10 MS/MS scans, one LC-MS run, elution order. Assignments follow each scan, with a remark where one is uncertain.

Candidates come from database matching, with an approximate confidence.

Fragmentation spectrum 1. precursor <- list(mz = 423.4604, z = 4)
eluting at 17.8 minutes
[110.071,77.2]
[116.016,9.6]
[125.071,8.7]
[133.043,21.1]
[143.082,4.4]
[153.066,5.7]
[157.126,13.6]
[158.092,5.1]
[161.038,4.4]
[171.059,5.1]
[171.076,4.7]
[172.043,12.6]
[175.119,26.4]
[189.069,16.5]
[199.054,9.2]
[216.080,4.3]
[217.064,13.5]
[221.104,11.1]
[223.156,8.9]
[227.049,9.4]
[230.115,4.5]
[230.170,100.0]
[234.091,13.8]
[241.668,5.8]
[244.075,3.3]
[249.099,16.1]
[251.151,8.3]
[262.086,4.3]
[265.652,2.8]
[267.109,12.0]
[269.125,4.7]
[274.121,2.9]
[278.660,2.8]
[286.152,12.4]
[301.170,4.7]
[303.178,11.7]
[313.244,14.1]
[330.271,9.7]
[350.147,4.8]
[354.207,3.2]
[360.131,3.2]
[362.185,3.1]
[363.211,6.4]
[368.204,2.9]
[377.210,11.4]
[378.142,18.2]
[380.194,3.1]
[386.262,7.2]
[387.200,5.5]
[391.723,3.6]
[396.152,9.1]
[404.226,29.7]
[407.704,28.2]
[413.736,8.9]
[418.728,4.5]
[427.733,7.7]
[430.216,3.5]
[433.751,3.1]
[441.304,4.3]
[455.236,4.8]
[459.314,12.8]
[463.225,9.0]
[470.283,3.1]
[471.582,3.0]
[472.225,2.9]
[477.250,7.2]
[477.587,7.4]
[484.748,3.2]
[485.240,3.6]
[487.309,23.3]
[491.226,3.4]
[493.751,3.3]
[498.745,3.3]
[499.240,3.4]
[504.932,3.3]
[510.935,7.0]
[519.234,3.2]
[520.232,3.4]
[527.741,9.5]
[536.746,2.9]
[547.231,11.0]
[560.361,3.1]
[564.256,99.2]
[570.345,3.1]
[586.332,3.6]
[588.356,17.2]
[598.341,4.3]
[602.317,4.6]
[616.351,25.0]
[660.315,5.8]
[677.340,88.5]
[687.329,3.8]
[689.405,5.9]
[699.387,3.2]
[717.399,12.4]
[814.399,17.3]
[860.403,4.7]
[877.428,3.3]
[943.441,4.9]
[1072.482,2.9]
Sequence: C[Carbamidomethyl]TK[TMT6plex]EEHLC[Carbamidomethyl]TQR
ID confidence: confident
From protein: Isoform 2 of Tropomyosin alpha-3 chain (TPM3, P06753-2); Taxon: Homo sapiens
Ions assigned: 110.071 imm. H, 133.043 a1, 158.092 y1-NH3, 175.119 y1, 223.156 internal HL-CO, 230.115 internal TQ, 230.170 tag ion, 234.091 a2, 244.075 b2-H2O, 249.099 internal EH-H2O, 251.151 internal HL, 262.086 b2, 267.109 internal EH, 274.121 y4-NH3²⁺, 286.152 y2-NH3, 301.170 b3-H2O²⁺, 303.178 y2, 362.185 internal EHL-H2O, 378.142 internal EEH-H2O, 380.194 internal EHL, 387.200 y3-NH3, 396.152 internal EEH, 404.226 y3, 407.704 y6²⁺, 430.216 b5-H2O²⁺, 441.304 internal TK[TMT6plex]-H2O, 459.314 internal TK[TMT6plex], 463.225 y7-H2O²⁺, 472.225 y7²⁺, 477.250 y9³⁺, 477.587 y9³⁺ M+1, 487.309 internal K[TMT6plex]E, 498.745 b6-H2O²⁺, 499.240 b6-NH3²⁺, 510.935 y10³⁺, 527.741 y8-H2O²⁺, 536.746 y8²⁺, 547.231 y4-NH3, 564.256 y4, 570.345 internal TK[TMT6plex]E-H2O, 588.356 internal TK[TMT6plex]E, 598.341 internal K[TMT6plex]EE-H2O, 602.317 b3-NH3, 616.351 internal K[TMT6plex]EE, 660.315 y5-NH3, 677.340 y5, 717.399 internal TK[TMT6plex]EE, 814.399 y6, 860.403 b5-NH3, 877.428 b5, 943.441 y7, 1072.482 y8

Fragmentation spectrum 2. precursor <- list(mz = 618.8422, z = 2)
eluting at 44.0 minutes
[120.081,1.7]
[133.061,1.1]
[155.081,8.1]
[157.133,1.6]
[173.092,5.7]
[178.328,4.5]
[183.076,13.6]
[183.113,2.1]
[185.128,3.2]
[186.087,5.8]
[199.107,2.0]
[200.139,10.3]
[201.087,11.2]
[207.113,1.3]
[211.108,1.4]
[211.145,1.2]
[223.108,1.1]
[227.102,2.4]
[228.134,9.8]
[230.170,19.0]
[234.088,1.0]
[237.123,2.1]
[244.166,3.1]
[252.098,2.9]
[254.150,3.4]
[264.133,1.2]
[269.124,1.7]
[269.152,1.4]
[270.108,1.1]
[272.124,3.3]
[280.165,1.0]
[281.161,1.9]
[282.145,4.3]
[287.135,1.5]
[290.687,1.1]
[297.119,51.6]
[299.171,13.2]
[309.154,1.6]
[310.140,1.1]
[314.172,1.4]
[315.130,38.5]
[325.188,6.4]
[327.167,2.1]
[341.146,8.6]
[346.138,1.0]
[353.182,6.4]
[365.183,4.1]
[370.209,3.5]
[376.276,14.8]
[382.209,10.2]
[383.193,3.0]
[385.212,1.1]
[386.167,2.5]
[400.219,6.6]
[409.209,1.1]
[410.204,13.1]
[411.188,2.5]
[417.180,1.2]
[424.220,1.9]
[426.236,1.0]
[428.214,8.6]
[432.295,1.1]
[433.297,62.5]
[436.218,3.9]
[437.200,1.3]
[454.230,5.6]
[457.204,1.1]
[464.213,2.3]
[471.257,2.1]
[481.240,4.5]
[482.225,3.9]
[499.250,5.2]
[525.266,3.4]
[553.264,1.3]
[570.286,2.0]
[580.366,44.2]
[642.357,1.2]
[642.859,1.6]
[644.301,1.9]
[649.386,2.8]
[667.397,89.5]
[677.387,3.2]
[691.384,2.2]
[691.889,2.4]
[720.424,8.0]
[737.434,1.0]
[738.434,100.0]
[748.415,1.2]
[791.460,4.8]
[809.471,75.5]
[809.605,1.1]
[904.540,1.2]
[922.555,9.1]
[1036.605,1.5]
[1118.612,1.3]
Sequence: EANLAASFGK[TMT6plex]
ID confidence: confident
From protein: Dihydrolipoyl dehydrogenase, mitochondrial (DLD, P09622); Taxon: Homo sapiens
Ions assigned: 120.081 imm. F, 157.133 internal LA-CO, 173.092 a2, 183.076 b2-H2O, 185.128 internal LA, 186.087 internal AN, 200.139 internal NL-CO, 201.087 b2, 228.134 internal NL, 230.170 tag ion, 287.135 a3, 297.119 b3-H2O, 299.171 internal ANL, 315.130 b3, 370.209 internal ANLA, 376.276 y1, 400.219 a4, 410.204 b4-H2O, 411.188 b4-NH3, 428.214 b4, 433.297 y2, 471.257 a5, 481.240 b5-H2O, 482.225 b5-NH3, 499.250 b5, 553.264 b6-NH3, 570.286 b6, 580.366 y3, 649.386 y4-H2O, 667.397 y4, 720.424 y5-H2O, 738.434 y5, 791.460 y6-H2O, 809.471 y6, 904.540 y7-H2O, 922.555 y7, 1036.605 y8

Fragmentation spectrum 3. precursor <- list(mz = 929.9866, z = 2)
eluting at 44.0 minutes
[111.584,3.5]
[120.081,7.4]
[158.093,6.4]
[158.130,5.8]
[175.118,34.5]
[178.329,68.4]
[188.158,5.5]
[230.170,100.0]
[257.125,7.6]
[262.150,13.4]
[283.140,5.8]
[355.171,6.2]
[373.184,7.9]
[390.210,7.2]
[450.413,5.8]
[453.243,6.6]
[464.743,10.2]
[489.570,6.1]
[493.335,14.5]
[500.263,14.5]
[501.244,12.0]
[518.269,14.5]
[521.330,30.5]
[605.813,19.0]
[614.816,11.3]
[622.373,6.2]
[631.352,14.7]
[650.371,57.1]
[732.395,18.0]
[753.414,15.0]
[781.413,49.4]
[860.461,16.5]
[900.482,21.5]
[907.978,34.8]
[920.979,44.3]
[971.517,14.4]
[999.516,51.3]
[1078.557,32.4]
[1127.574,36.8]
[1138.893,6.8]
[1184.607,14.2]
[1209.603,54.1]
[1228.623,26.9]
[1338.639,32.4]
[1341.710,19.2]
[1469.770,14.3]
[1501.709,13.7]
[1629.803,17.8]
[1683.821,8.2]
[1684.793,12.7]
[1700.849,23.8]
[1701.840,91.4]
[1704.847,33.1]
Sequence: K[TMT6plex]YEMFAQTLQQSR
ID confidence: probable
Also possible: [TMT6plex]-KYEMFAQTLQQSR, unlikely
From protein: Transitional endoplasmic reticulum ATPase (VCP, P55072); Taxon: Homo sapiens
Ions assigned for the first candidate: 120.081 imm. F, 158.093 y1-NH3, 175.118 y1, 230.170 tag ion, 257.125 internal QQ, 262.150 y2, 373.184 y3-NH3, 390.210 y3, 493.335 a2, 500.263 b6²⁺, 501.244 y4-NH3, 518.269 y4, 521.330 b2, 605.813 b8-H2O²⁺, 614.816 b8²⁺, 622.373 a3, 631.352 y5, 650.371 b3, 732.395 y6, 753.414 a4, 781.413 b4, 860.461 y7, 920.979 p-H2O²⁺, 971.517 a6, 999.516 b6, 1078.557 y9, 1127.574 b7, 1209.603 y10, 1228.623 b8, 1338.639 y11, 1341.710 b9, 1469.770 b10, 1501.709 y12

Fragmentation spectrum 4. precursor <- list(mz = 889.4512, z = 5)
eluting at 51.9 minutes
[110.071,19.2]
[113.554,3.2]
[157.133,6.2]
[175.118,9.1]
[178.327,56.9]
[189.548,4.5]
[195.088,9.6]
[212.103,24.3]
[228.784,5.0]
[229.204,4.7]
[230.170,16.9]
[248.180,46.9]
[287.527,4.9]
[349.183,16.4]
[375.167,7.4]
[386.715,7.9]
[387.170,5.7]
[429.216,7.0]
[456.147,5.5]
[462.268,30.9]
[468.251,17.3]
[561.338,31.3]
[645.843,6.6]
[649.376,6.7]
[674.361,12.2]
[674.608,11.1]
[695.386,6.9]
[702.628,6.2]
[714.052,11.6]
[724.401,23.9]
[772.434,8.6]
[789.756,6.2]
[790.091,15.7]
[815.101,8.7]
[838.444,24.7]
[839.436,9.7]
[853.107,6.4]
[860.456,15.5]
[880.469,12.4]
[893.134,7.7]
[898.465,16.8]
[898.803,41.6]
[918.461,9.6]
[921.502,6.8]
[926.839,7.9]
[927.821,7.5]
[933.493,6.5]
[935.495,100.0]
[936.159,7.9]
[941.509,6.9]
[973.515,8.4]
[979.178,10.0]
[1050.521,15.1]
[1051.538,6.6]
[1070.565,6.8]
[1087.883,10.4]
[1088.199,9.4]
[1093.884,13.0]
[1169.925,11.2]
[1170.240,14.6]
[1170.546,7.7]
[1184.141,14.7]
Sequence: [TMT6plex]-HGGYK[TMT6plex]PSDEHK[TMT6plex]TDLNPDNLQGGDDLDPNYVLSSR isolated at M+2
ID confidence: probable
From protein: Creatine kinase B-type (CKB, P12277); Taxon: Homo sapiens
Ions assigned: 110.071 imm. H, 175.118 y1, 212.103 internal NP, 230.170 tag ion, 349.183 y3, 375.167 internal PNY, 462.268 y4, 468.251 y8²⁺, 561.338 y5, 714.052 b13³⁺, 724.401 y6, 789.756 b15³⁺, 790.091 b15³⁺ M+1, 838.444 y7, 860.456 b17³⁺, 898.465 b18³⁺, 898.803 b18³⁺ M+1, 918.461 y8-NH3, 935.495 y8, 936.159 b19³⁺, 1050.521 y9, 1070.565 b13²⁺, 1184.141 b15²⁺

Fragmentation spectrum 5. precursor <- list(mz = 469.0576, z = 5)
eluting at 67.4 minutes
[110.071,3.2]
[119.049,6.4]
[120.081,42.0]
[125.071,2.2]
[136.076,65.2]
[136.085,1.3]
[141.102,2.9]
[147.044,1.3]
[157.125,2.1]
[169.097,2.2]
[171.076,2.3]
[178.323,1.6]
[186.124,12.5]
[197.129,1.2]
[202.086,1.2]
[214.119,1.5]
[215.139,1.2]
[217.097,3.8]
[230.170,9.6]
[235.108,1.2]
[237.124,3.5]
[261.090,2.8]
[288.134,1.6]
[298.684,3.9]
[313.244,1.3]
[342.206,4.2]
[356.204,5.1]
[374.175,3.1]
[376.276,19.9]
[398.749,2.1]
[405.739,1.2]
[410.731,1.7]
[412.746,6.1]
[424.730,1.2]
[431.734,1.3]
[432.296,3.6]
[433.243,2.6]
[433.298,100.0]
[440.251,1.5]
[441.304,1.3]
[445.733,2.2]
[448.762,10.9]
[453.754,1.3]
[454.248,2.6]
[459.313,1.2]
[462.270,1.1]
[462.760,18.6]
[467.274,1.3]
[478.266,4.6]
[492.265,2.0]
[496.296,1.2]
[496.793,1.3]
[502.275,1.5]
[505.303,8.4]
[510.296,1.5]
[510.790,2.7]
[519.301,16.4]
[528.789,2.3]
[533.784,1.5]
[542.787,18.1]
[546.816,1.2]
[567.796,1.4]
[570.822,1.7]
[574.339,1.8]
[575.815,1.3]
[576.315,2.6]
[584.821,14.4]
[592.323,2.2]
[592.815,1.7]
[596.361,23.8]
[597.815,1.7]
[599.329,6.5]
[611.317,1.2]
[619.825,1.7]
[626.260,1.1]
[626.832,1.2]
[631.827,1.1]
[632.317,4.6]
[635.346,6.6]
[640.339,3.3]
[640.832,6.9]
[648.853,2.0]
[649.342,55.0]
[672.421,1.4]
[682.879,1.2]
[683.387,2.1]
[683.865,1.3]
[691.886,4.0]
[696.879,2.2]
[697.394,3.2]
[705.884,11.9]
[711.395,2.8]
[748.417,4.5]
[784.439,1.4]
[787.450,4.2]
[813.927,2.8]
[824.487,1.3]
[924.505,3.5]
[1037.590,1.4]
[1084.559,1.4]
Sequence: NVTK[TMT6plex]DHIMEIFSTYGK[TMT6plex]
ID confidence: confident
From protein: RNA-binding protein with serine-rich domain 1 (RNPS1, Q15287); Taxon: Homo sapiens
Ions assigned: 110.071 imm. H, 120.081 imm. F, 136.076 imm. Y, 186.124 a2, 214.119 b2, 217.097 internal FS-H2O, 230.170 tag ion, 235.108 internal FS, 261.090 internal ME, 298.684 y3²⁺, 374.175 internal IME, 376.276 y1, 433.298 y2, 441.304 internal TK[TMT6plex]-H2O, 453.754 b6-H2O²⁺, 454.248 b6-NH3²⁺, 459.313 internal TK[TMT6plex], 462.760 b6²⁺, 510.296 b7-H2O²⁺, 510.790 b7-NH3²⁺, 519.301 b7²⁺, 574.339 internal TK[TMT6plex]D, 575.815 b8-H2O²⁺, 584.821 b8²⁺, 596.361 y3, 640.339 b9-H2O²⁺, 640.832 b9-NH3²⁺, 649.342 b9²⁺, 672.421 b4, 696.879 b10-H2O²⁺, 705.884 b10²⁺, 711.395 internal TK[TMT6plex]DH, 784.439 y5, 787.450 b5, 813.927 b12-H2O²⁺, 924.505 b6, 1037.590 b7

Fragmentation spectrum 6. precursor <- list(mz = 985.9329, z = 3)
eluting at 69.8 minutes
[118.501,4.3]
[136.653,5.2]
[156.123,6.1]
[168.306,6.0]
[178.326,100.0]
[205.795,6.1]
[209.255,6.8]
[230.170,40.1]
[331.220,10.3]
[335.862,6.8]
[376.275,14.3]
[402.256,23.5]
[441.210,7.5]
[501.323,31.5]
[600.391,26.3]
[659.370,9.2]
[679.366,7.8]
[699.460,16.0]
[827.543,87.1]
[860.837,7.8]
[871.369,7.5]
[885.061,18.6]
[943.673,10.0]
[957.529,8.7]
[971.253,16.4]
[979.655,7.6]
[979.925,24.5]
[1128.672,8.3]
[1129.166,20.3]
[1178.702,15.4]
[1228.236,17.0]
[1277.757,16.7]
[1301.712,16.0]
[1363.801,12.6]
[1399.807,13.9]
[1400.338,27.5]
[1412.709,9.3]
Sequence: [TMT6plex]-TAVVVGTITDDVRVQEVPK[TMT6plex]LK[TMT6plex] isolated at M+1
ID confidence: probable
From protein: Large ribosomal subunit protein eL18 (RPL18, Q07020); Taxon: Homo sapiens
Ions assigned: 230.170 tag ion, 331.220 b1, 376.275 y1, 402.256 b2, 501.323 b3, 600.391 b4, 699.460 b5, 827.543 y10²⁺, 885.061 y11²⁺, 943.673 y4, 979.925 p-NH3³⁺, 1128.672 y16²⁺, 1129.166 y16²⁺ M+1, 1301.712 b11

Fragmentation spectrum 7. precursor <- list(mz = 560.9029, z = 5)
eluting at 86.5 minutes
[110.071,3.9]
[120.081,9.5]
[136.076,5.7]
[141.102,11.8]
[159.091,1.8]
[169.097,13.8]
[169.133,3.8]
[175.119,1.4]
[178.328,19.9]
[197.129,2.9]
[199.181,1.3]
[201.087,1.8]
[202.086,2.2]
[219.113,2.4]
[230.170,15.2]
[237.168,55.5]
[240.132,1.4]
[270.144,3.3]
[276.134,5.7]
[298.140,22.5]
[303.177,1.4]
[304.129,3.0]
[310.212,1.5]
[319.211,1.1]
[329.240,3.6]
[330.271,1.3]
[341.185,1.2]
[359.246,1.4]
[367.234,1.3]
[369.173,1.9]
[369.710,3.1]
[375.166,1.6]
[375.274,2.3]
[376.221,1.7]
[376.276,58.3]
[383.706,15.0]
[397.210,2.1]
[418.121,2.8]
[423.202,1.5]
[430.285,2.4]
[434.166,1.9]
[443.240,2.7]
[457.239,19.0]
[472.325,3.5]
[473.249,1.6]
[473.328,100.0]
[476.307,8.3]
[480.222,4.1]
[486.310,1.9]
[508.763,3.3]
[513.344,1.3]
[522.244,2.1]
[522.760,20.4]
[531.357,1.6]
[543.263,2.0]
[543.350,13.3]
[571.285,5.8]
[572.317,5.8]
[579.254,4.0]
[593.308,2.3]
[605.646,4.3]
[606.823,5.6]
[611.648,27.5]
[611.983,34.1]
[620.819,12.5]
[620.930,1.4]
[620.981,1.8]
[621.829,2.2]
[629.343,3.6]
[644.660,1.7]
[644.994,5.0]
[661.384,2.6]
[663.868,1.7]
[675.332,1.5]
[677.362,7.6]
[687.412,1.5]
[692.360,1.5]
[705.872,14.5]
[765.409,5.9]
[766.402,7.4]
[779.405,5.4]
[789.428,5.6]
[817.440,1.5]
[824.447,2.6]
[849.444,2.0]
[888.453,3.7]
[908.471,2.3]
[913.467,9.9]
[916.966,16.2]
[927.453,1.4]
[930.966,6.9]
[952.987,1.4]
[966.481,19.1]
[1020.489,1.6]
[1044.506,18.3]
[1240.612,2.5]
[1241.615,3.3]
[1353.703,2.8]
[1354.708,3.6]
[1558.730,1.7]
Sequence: [TMT6plex]-LNDGHFMPVLGFGT[Dehydrated]YAPAEVPK[TMT6plex]
ID confidence: probable
Ions assigned: 110.071 imm. H, 120.081 imm. F, 136.076 imm. Y, 141.102 internal AP-CO, 169.097 internal AP, 169.133 internal PV-CO, 197.129 internal PV, 201.087 internal AE, 230.170 tag ion, 237.168 y2²⁺, 240.132 internal APA, 298.140 internal PAE, 304.129 internal GT[Dehydrated]Y, 310.212 internal PVL, 359.246 y1-NH3, 367.234 internal PVLG, 369.173 internal APAE, 375.166 internal GT[Dehydrated]YA, 376.276 y1, 383.706 b5²⁺, 397.210 internal PAEV, 457.239 b6²⁺, 473.328 y2, 522.760 b7²⁺, 571.285 b8²⁺, 572.317 b3, 620.819 b9²⁺, 629.343 b4, 677.362 b10²⁺, 705.872 b11²⁺, 766.402 b5, 779.405 b12²⁺, 849.444 b14²⁺, 913.467 b6, 930.966 b15²⁺, 966.481 b16²⁺, 1044.506 b7, 1240.612 b9, 1241.615 b9 M+1, 1353.703 b10, 1354.708 b10 M+1

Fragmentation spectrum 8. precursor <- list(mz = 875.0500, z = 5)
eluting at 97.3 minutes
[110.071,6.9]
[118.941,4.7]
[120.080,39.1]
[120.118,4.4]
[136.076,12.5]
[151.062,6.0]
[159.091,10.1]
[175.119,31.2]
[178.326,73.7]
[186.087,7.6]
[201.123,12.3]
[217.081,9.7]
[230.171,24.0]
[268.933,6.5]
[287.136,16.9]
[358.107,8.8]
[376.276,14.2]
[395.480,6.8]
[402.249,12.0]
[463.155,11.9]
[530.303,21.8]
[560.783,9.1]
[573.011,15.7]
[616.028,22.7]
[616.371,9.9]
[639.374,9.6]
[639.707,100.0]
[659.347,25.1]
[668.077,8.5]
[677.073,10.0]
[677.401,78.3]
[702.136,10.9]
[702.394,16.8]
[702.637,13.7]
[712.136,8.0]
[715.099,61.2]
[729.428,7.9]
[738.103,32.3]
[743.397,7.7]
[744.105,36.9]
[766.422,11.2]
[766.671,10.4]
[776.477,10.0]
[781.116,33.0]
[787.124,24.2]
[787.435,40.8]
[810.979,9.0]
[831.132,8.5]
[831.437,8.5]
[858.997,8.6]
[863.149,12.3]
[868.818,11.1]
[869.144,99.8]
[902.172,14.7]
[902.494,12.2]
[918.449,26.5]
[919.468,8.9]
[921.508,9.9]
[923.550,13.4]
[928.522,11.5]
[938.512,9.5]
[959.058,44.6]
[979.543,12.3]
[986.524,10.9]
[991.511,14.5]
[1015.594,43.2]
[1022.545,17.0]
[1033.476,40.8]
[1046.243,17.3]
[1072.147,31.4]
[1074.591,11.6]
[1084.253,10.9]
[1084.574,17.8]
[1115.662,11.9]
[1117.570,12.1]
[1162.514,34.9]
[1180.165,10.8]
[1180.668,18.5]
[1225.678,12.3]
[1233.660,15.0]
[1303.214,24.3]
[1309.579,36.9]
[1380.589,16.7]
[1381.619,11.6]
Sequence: [TMT6plex]-K[TMT6plex]LAMAK[TMT6plex]QEEEALLSEMDVTGQAFEDMQEQNIR isolated at M+1
ID confidence: confident
From protein: E3 ubiquitin-protein ligase BRE1A (RNF20, Q5VTR2); Taxon: Homo sapiens
Ions assigned: 120.080 imm. F, 175.119 y1, 186.087 internal GQ, 201.123 internal LS, 217.081 internal SE, 230.171 tag ion, 287.136 internal TGQ, 402.249 y3, 530.303 y4, 573.011 b9³⁺, 616.028 b10³⁺, 639.707 b11³⁺, 659.347 y5, 677.401 b12³⁺, 715.099 b13³⁺, 744.105 b14³⁺, 787.124 b15³⁺, 869.144 b17³⁺, 902.172 b18³⁺, 918.449 y7, 923.550 b10²⁺, 959.058 b11²⁺, 1015.594 b12²⁺, 1033.476 y8, 1072.147 b13²⁺, 1115.662 b14²⁺, 1162.514 y9, 1180.165 b15²⁺, 1180.668 b15²⁺ M+1, 1303.214 b17²⁺, 1309.579 y10

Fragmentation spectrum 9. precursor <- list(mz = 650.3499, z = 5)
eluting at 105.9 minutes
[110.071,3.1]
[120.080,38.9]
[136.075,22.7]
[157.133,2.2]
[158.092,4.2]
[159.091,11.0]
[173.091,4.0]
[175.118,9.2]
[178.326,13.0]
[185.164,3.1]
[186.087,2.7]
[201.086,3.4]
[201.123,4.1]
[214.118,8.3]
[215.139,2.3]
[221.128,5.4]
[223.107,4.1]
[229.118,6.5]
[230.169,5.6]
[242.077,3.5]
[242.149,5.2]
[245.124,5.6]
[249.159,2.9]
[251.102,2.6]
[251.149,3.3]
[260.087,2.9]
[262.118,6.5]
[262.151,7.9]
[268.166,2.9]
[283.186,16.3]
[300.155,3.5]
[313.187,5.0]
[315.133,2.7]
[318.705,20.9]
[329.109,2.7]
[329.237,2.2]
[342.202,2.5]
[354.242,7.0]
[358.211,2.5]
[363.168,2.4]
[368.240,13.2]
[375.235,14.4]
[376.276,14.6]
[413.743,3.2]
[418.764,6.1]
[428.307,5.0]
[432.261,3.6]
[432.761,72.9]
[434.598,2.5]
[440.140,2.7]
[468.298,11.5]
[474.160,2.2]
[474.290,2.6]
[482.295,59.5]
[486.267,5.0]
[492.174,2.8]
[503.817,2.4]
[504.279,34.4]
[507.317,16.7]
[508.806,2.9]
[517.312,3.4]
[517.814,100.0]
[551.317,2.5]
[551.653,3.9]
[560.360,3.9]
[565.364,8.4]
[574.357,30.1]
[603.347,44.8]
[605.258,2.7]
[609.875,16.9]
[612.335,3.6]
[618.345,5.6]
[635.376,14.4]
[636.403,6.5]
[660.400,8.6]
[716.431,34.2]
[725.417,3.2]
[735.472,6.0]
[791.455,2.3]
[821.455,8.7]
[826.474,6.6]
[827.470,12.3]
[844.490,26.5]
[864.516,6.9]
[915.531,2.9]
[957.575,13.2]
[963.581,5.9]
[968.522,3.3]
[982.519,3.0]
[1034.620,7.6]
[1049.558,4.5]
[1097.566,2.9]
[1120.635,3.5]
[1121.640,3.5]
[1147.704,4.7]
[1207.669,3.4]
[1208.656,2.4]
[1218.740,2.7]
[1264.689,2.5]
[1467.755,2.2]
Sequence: [TMT6plex]-VVHAVEVALATFNAESN[Deamidated]GSYLQLVEISR isolated at M+1
ID confidence: likely
Also possible: [TMT6plex]-VVHAVEVALATFN[Deamidated]AESNGSYLQLVEISR isolated at M+1, unlikely
From protein: Alpha-2-HS-glycoprotein (AHSG, P12763); Taxon: Bos taurus
Ions assigned for the first candidate: 110.071 imm. H, 120.080 imm. F, 136.075 imm. Y, 158.092 y1-NH3, 173.091 internal AT, 175.118 y1, 186.087 internal NA, 201.086 internal AE, 201.123 internal IS, 223.107 internal SY-CO, 229.118 internal VE, 230.169 tag ion, 242.077 internal SN[Deamidated]G-H2O, 242.149 internal LQ, 245.124 y2-NH3, 251.102 internal SY, 260.087 internal SN[Deamidated]G, 262.118 internal FN, 262.151 y2, 283.186 b3²⁺, 300.155 internal AVE, 318.705 b4²⁺, 329.237 b1, 342.202 internal LVE, 358.211 y3-NH3, 363.168 internal TFN, 368.240 b5²⁺, 375.235 y3, 413.743 y7-H2O²⁺, 428.307 b2, 432.761 b6²⁺, 482.295 b7²⁺, 486.267 y4-H2O, 504.279 y4, 508.806 b8-H2O²⁺, 517.814 b8²⁺, 565.364 b3, 574.357 b9²⁺, 603.347 y5, 609.875 b10²⁺, 636.403 b4, 660.400 b11²⁺, 716.431 y6, 735.472 b5, 826.474 b14²⁺, 827.470 y7-NH3, 844.490 y7, 864.516 b6, 957.575 y8, 963.581 b7, 1034.620 b8, 1120.635 y9, 1121.640 y9 M+1, 1147.704 b9, 1207.669 y10, 1218.740 b10, 1264.689 y11

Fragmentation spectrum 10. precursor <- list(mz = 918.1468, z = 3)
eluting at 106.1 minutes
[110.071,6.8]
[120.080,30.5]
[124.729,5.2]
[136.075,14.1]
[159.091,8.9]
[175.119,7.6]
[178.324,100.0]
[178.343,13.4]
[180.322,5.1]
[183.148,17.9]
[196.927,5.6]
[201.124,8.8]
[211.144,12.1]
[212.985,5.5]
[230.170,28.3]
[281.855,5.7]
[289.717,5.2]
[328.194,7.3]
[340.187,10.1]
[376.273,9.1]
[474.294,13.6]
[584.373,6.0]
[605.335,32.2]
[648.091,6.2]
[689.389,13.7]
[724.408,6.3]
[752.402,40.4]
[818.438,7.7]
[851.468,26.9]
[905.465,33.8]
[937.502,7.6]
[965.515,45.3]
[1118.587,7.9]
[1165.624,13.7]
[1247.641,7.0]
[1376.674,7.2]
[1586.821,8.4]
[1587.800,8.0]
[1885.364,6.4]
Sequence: [TMT6plex]-MLMFVNISPLEENVSESLNSLR isolated at M+1
ID confidence: confident
From protein: Kinesin-like protein KIFC1 (KIFC1, Q9BW19); Taxon: Homo sapiens
Ions assigned: 120.080 imm. F, 175.119 y1, 183.148 internal PL-CO, 201.124 internal IS, 211.144 internal PL, 230.170 tag ion, 340.187 internal PLE, 474.294 b2, 605.335 b3, 689.389 y6, 724.408 a4, 752.402 b4, 818.438 y7, 851.468 b5, 905.465 y8, 965.515 b6, 1118.587 y10, 1165.624 b8, 1247.641 y11, 1376.674 y12, 1586.821 y14

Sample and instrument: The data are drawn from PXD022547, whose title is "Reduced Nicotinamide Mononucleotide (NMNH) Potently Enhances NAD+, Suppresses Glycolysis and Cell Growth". The sample is from Homo sapiens. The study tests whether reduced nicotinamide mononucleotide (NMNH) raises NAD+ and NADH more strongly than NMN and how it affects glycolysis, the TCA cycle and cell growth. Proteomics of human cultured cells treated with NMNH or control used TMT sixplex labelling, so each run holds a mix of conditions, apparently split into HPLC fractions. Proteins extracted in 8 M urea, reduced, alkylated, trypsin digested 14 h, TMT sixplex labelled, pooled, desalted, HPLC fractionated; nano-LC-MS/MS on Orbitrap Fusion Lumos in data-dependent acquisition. The sample: material: cultured cells. Proteins were cut into peptides with trypsin. Acquired on Orbitrap Fusion Lumos with HCD.